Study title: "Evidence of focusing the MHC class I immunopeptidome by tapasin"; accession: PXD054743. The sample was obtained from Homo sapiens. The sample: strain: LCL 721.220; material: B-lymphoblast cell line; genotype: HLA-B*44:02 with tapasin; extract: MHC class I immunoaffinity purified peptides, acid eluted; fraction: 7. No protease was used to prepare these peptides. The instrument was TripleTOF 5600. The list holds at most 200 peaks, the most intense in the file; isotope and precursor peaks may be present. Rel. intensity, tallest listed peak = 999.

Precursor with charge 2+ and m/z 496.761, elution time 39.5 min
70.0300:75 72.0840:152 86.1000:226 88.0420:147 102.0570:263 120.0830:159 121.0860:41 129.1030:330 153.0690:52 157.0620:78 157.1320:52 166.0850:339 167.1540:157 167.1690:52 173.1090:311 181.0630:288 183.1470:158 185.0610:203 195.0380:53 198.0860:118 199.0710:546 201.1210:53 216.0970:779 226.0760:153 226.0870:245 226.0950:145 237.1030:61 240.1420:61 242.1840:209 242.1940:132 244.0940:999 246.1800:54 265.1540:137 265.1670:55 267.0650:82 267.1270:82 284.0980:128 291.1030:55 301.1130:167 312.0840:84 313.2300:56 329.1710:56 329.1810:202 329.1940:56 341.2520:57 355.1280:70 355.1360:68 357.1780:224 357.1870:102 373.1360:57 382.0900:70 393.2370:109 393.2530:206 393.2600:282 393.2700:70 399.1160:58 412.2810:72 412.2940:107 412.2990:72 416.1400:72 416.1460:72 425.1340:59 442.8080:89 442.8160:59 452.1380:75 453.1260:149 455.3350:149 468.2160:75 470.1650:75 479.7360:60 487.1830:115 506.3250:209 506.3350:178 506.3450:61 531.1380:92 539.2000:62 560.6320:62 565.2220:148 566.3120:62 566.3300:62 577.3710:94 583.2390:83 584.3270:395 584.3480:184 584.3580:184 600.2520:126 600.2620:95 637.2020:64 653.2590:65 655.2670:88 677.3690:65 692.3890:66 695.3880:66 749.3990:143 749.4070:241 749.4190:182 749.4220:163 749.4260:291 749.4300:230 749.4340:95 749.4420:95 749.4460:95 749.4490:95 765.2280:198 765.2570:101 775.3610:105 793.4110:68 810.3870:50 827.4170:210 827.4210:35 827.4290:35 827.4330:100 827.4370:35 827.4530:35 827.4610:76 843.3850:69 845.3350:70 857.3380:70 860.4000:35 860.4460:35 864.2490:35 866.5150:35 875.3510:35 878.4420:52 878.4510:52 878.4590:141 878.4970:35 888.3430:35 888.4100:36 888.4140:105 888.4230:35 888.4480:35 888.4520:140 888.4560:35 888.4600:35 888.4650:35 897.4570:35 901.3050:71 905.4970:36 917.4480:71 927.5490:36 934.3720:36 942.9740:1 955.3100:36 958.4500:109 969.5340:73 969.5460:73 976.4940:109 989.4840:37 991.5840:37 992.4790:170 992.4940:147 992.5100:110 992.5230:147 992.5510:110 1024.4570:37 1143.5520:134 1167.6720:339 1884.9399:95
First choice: NEGDAIKVF
Match confidence: 99%
Other contenders: nothing close
Modified residues: none
Formula: C44H69N11O15
Bond coverage: 8 of 8
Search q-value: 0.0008
Protein: Kinesin-like protein KIF15 (KIF15, Q9NS87)
Organism: Homo sapiens
Explained peaks: 166.0850 = y1, 265.1540 = y2, 393.2530 = y3, 506.3350 = y4, 577.3710 = y5, 692.3890 = y6, 749.4190 = y7, 878.4590 = y8, 244.0940 = b2, 301.1130 = b3, 416.1400 = b4, 487.1830 = b5, 600.2620 = b6, 827.4330 = b8, 860.4460 = y8-H2O, 399.1160 = b4-NH3, 583.2390 = b6-NH3, 810.3870 = b8-NH3, 216.0970 = a2, 992.5100 = precursor, 341.2520 = internal-IKV, 357.1780 = internal-GDAI, 373.1360 = internal-EGDA, 412.2940 = internal-AIKV, 120.0830 = immonium F, 121.0860 = immonium F M+1